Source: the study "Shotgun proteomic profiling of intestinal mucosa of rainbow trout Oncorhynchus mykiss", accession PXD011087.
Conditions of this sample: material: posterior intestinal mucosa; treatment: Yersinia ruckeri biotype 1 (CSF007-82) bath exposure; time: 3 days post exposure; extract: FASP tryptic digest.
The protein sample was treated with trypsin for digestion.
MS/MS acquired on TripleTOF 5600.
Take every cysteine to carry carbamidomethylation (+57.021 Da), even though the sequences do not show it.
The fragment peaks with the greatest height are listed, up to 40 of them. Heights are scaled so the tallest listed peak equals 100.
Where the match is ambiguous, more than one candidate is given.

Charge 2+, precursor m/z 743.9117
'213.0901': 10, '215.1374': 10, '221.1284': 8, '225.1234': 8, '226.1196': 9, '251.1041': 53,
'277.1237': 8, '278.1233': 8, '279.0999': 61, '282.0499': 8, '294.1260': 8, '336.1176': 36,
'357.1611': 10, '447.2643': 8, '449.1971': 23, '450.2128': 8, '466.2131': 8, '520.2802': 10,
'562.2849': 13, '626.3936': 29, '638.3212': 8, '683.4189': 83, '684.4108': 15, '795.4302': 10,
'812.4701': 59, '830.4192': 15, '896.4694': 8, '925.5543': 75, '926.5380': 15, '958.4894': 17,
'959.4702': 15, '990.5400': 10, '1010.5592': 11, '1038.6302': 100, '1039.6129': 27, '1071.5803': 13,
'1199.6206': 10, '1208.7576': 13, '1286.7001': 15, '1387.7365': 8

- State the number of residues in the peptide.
  The peptide is 14 residues long.

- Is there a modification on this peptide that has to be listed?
  No.

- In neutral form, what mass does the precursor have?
  1485.809 Da, which is the difference m/z − 1.00728 multiplied by 2.

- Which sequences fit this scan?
  DYGILLEGPGIALR (90%)

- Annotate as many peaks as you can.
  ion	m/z
y6	626.39
y7	683.42
y8	812.47
y9	925.55
y10	1038.63
y12	1208.76
b2	279.10
b3	336.12
b4	449.20
b5	562.28
b9	958.49
b12	1199.62
y8-NH3	795.43
a2	251.10